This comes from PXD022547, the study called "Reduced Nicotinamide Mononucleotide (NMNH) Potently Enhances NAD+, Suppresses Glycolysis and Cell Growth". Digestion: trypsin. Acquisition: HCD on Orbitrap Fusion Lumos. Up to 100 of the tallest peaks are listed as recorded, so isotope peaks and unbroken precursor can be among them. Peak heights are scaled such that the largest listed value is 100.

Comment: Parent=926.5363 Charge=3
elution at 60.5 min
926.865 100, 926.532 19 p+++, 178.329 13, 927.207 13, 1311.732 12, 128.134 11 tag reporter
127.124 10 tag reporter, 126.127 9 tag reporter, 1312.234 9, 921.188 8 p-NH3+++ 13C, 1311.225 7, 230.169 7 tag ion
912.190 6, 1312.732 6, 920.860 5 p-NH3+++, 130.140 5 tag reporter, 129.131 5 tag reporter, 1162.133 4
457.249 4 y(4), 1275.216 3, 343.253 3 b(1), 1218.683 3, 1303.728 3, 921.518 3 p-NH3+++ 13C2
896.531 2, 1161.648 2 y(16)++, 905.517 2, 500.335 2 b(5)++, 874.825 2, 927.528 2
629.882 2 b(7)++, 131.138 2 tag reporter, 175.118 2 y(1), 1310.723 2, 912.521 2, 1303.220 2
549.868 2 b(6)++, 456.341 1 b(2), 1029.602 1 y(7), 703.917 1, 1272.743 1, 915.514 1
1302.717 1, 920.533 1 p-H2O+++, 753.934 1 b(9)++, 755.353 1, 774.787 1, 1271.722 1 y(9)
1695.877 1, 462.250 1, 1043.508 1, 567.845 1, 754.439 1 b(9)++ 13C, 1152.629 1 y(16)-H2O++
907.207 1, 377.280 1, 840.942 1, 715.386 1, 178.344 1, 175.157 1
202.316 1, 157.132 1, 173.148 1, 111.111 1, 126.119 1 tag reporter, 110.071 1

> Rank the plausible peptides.
- [+229.1629]-LIGK[+229.1629]EVC[+57.0215]FTIENK[+229.1629]TPQGR: high, 99%

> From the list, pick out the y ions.
y1, y4, y7, y9 and y16.

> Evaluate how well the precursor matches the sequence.
-0.3 ppm, based on a calculated m/z of 926.5365.

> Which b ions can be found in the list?
b1, b2, b5, b6, b7 and b9.

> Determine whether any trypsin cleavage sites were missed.
Yes, 2; the enzyme did not cut after K4 and K13.